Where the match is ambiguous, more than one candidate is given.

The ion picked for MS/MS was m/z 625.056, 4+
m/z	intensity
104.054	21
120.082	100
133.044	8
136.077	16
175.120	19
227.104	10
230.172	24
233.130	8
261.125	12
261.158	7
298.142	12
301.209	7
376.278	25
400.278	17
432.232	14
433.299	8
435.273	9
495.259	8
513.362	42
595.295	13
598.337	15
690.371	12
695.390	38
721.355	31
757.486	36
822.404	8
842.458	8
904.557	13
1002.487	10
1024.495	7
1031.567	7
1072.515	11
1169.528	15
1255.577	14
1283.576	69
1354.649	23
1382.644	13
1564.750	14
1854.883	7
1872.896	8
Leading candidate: no peptide assigned
Measured neutral mass: 2496.195 Da

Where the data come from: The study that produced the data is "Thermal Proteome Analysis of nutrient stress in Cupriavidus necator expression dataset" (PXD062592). The sample derives from Cupriavidus necator H16. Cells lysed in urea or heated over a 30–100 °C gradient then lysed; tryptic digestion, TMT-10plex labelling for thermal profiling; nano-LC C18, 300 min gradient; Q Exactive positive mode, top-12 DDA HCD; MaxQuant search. Sample conditions: strain: H16; material: cells. Protease used: trypsin. Run on Q Exactive. The peak lists were processed by MaxQuant, which moves fragments of known charge to their 1+ m/z.